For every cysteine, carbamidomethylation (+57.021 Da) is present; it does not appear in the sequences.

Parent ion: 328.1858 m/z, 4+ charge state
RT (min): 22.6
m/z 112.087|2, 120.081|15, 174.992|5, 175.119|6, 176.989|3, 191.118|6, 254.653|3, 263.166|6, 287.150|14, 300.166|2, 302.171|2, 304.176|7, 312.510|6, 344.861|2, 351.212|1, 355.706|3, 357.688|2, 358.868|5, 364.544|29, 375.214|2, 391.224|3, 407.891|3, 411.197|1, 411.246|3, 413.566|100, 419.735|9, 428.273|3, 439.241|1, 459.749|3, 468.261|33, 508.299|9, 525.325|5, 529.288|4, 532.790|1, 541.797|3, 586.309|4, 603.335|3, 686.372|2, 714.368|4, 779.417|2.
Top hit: AFRPGAGQPPRR (0.99)
Modified residues: none
Molecular formula: C57H92N22O14
Cleavages seen: 9 of 11
Source protein: Small muscular protein (SMPX, Q9UHP9)
Residues: 24-35
Observed mass: 1308.714 Da
Assignments:
413.566 → y11^3
468.261 → y9^2
364.544 → y10^3
120.081 → imm. F
508.299 → y4-17
419.735 → y8^2
304.176 → FR internal
175.119 → y1
191.118 → a2
263.166 → y4^2
312.510 → y9^3
525.325 → y4
529.288 → b5
459.749 → y9-17^2
411.246 → y3-17
391.224 → y7^2
355.706 → y6^2
254.653 → y4-17^2
428.273 → y3
375.214 → b3
112.087 → imm. R-17
351.212 → PPR internal
411.197 → PGAGQ internal

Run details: Source species: Homo sapiens. Fragmentation method: HCD.